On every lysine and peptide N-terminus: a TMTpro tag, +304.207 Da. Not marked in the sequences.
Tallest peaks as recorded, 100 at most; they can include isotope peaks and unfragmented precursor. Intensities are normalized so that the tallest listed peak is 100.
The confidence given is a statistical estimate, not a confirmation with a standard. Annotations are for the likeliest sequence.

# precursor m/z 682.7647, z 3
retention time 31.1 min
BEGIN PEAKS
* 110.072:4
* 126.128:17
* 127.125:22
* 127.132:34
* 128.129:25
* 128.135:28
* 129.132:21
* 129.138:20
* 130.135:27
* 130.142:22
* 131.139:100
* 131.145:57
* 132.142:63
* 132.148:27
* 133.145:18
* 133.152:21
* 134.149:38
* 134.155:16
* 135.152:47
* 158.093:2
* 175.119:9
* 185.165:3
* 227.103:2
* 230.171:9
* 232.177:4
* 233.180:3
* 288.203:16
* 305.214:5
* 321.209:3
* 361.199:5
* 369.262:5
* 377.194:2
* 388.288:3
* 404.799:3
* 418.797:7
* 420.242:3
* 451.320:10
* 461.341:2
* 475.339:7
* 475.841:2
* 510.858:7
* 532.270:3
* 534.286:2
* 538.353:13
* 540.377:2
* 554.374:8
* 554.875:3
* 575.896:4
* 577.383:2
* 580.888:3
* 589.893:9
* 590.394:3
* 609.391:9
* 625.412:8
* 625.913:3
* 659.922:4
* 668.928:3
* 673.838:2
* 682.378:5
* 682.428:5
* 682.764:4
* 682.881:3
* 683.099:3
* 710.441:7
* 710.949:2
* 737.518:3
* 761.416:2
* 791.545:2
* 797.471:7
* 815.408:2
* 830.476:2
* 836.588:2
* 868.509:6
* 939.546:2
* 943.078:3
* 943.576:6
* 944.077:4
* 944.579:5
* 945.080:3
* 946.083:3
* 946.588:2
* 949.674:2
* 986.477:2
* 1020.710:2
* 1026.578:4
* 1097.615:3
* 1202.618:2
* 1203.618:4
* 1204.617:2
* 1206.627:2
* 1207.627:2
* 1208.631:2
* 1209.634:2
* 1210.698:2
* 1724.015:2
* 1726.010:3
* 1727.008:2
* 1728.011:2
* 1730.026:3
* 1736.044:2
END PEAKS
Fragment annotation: 131.139 (reporter ion); 132.142 (reporter ion); 131.145 (reporter ion); 135.152 (reporter ion); 134.149 (reporter ion); 127.132 (reporter ion); 128.135 (reporter ion); 132.148 (reporter ion); 130.135 (reporter ion); 128.129 (reporter ion); 127.125 (reporter ion); 130.142 (reporter ion); 129.132 (reporter ion); 133.152 (reporter ion); 129.138 (reporter ion); 133.145 (reporter ion); 126.128 (reporter ion); 134.155 (reporter ion); 538.353 (y2); 451.320 (y1); 589.893 (b6^2); 609.391 (y3); 625.412 (b7^2); 554.374 (b5^2); 797.471 (y5); 475.339 (b3^2); 710.441 (y4); 418.797 (b2^2); 510.858 (b4^2); 868.509 (y6); 305.214 (whole tag); 369.262 (b1^2); 682.764 (precursor^3); 1026.578 (y8); 659.922 (b8-H2O^2); 554.875 (b5^2 M+1); 737.518 (b1); 580.888 (b6-H2O^2); 625.913 (b7^2 M+1); 683.099 (precursor^3 M+1); 1097.615 (y9); 668.928 (b8^2); 590.394 (b6^2 M+1); 836.588 (b2); 939.546 (y7); 475.841 (b3^2 M+1); 1210.698 (y10); 1020.710 (b4); 949.674 (b3)
Top candidate: KVLASAASTASK
Estimated probability: 0.99
Calculated monoisotopic mass: 2045.2666 Da | Mass error: +2.8 ppm | Share of listed intensity explained: 82% | Bond coverage: 11 of 11 | Taxon: Mus musculus | Observed mass: 2045.272 Da

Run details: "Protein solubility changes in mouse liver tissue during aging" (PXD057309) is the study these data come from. The specimen is from Mus musculus. Sample details: run type: fraction series; material: liver; fraction: 15. The peptides come from proteins digested with trypsin. Mass spectrometer Orbitrap Exploris 480, fragmentation HCD.